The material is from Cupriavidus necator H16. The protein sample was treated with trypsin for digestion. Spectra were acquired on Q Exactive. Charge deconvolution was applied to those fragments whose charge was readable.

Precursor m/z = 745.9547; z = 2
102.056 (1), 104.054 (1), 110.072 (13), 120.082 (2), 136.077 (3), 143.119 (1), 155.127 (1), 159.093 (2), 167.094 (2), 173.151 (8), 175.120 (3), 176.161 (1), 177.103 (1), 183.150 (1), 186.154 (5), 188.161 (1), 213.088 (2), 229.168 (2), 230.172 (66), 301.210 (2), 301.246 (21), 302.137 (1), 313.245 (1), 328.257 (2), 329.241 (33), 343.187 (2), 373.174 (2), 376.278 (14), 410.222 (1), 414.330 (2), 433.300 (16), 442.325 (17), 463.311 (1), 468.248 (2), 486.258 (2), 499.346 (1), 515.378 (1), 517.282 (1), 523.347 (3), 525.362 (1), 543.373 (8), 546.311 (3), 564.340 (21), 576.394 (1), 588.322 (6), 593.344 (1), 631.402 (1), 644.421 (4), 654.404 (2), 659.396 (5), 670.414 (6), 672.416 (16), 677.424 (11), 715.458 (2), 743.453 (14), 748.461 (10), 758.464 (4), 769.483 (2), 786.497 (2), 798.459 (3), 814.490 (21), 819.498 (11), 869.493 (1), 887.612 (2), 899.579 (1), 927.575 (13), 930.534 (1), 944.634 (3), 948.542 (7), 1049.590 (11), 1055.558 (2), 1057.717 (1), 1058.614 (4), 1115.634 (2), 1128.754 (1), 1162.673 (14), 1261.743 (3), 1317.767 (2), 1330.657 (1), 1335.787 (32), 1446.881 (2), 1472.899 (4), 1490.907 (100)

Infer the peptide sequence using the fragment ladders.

The precursor m/z of 745.9547 at charge 2+ translates to a neutral mass of 1489.895 Da.

With water plus a proton (19.018) as the starting point, the y ladder from the C-terminus reads:
y1 376.278: +357.260 = K(+229.16)
y2 433.300: +57.022 = G
y3 564.340: +131.040 = M
y4 677.424: +113.084 = L/I
y5 748.461: +71.037 = A
y6 819.498: +71.037 = A
y7 948.542: +129.044 = E
y8 1049.590: +101.048 = T
y9 1162.673: +113.083 = L/I
End of the y ladder to MH+: 328.23 = V with the terminal +229.16

b series read N-terminus first; origin at a proton (1.007):
b1 329.241: +328.234 = V with the terminal +229.16
b2 442.325: +113.084 = L/I
b3 543.373: +101.048 = T
b4 672.416: +129.043 = E
b5 743.453: +71.037 = A
b6 814.490: +71.037 = A
b7 927.575: +113.085 = L/I
b8 1058.614: +131.039 = M
b9 1115.634: +57.020 = G
What is left from the last b ion to MH+ less water: 357.26 = K(+229.16)

Peptide: (+229.16)-VLTEAAIMGK(+229.16) | calculated mass: 1489.894 Da. The masses do not tell L from I, so that choice is not read from the ladders.

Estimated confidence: secure
Fragment matches:
376.278: y1
433.300: y2
564.340: y3
677.424: y4
748.461: y5
819.498: y6
948.542: y7
1049.590: y8
1162.673: y9
329.241: b1
442.325: b2
543.373: b3
672.416: b4
743.453: b5
814.490: b6
927.575: b7
1058.614: b8
1115.634: b9
930.534: y7-18
525.362: b3-18
654.404: b4-18
301.246: a1
414.330: a2
515.378: a3
644.421: a4
715.458: a5
786.497: a6
899.579: a7
1490.907: prec
302.137: TEA internal
373.174: TEAA internal
102.056: immonium E
104.054: immonium M
230.172: tag ion